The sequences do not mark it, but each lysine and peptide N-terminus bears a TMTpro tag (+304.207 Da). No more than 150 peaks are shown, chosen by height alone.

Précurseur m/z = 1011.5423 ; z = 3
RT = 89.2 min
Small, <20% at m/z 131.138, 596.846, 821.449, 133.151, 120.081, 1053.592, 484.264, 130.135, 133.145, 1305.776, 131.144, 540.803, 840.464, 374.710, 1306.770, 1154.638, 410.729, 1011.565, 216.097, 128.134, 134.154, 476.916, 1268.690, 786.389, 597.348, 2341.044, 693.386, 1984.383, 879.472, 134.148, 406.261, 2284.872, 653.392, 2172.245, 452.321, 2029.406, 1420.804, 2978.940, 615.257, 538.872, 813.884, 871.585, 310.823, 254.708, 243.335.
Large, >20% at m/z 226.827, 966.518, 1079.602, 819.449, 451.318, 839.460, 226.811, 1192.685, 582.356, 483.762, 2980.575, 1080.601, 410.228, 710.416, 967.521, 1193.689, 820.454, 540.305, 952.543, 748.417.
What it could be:
1. TLNDAFIILDESQNTTIEQMK (confidence 99%)
Calculated mass: 3031.6033 Da; Error: +0.6 ppm; Matched intensity: 63%; Bonds covered: 16 of 20; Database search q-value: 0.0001
Matched peaks: y1 = 451.318, y2 = 582.356, y3 = 710.416, y4 = 839.460, y5 = 952.543, y6 = 1053.592, y7 = 1154.638, y8 = 1268.690, b1 = 406.261, b4 = 748.417, b5 = 819.449, b6 = 966.518, b7 = 1079.602, b8 = 1192.685, b9 = 1305.776, b10 = 1420.804, y3-NH3 = 693.386, y4-H2O = 821.449, internal-SQ = 216.097, imm. F = 120.081, reporter ion = 128.134, reporter ion = 130.135, reporter ion = 131.138, reporter ion = 131.144, reporter ion = 133.145, reporter ion = 133.151, reporter ion = 134.148, reporter ion = 134.154, y1 13C = 452.321, b5 13C = 820.454, y4 13C = 840.464, b6 13C = 967.521, b7 13C = 1080.601, b8 13C = 1193.689, b9 13C = 1306.770

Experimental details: The peptides result from digestion with trypsin. Instrument used: Orbitrap Fusion Lumos.